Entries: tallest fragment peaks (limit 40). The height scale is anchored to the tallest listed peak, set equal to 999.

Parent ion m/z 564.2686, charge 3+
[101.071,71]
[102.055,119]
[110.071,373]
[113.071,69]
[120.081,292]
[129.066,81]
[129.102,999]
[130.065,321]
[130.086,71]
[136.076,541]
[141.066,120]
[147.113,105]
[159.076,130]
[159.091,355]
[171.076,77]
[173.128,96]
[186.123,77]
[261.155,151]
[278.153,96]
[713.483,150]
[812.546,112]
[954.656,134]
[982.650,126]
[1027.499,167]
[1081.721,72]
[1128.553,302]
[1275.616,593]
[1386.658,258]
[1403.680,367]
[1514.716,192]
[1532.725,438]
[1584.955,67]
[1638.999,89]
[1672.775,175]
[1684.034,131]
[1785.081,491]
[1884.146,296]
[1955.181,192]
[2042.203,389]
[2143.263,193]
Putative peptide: GTEQFTAMRDLYMK
Confidence: 99%
Molecular formula: C73H115N19O23S2
Error: -0.9 ppm
Share of listed intensity explained: 54%
Backbone bonds with an ion: 7 of 13
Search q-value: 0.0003
Precursor neutral mass: 1689.784 Da
Residues the ladder does not order: G1-T2, A7-Y12
Explained peaks:
[101.071,71] (immonium Q)
[102.055,119] (immonium E)
[110.071,373] (?)
[113.071,69] (?)
[120.081,292] (immonium F)
[129.066,81] (?)
[129.102,999] (y1-H2O)
[130.065,321] (?)
[130.086,71] (y1-NH3)
[136.076,541] (immonium Y)
[141.066,120] (b2-H2O)
[147.113,105] (y1)
[159.076,130] (b2)
[159.091,355] (?)
[171.076,77] (?)
[173.128,96] (?)
[186.123,77] (?)
[261.155,151] (?)
[278.153,96] (y2)
[713.483,150] (?)
[812.546,112] (?)
[954.656,134] (?)
[982.650,126] (?)
[1027.499,167] (y8)
[1081.721,72] (?)
[1128.553,302] (y9)
[1275.616,593] (y10)
[1386.658,258] (y11-NH3)
[1403.680,367] (y11)
[1514.716,192] (y12-H2O)
[1532.725,438] (y12)
[1584.955,67] (?)
[1638.999,89] (?)
[1672.775,175] (?)
[1684.034,131] (?)
[1785.081,491] (?)
[1884.146,296] (?)
[1955.181,192] (?)
[2042.203,389] (?)
[2143.263,193] (?)

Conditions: Origin (species): Bos taurus. Peptides analyzed as is, no protease digest.